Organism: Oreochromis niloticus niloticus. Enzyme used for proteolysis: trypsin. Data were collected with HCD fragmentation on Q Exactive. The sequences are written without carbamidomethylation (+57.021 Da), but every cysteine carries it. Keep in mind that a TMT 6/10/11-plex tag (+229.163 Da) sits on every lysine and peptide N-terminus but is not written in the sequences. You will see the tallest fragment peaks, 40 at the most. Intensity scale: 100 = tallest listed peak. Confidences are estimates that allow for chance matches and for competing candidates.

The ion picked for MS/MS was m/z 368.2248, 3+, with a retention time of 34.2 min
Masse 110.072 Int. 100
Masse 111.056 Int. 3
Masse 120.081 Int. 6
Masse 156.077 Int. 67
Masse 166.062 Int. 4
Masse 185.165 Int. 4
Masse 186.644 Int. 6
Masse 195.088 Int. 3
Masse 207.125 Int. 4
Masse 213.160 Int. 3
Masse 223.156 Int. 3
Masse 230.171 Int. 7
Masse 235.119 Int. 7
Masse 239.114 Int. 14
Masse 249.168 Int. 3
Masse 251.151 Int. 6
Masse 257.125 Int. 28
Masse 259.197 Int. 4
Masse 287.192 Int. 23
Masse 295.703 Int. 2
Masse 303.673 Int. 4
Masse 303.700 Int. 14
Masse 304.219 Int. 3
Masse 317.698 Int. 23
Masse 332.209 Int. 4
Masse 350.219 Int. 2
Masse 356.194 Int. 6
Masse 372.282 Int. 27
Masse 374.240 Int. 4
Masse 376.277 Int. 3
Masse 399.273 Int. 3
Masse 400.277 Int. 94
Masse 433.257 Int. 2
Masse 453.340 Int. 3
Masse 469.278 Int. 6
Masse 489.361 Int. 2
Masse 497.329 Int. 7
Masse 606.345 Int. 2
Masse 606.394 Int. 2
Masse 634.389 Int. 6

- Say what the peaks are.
  immonium H at 110.07, y(1) at 156.08, int LV-CO at 185.17, int PH-CO at 207.13, int LV at 213.16, int HL-CO at 223.16, tag ion at 230.17, int PH at 235.12, y(2)-H2O at 239.11, int HL at 251.15, y(2) at 257.13, a(1) at 259.20, b(1) at 287.19, y(5)(2+) at 303.67, b(4)(2+) at 317.70, int HLV at 350.22, y(3) at 356.19, a(2) at 372.28, b(5)(2+) at 374.24, b(2) at 400.28, y(4) at 469.28, b(3) at 497.33, a(4) at 606.39, b(4) at 634.39

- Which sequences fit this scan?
  GIPHLVTH, probability 99%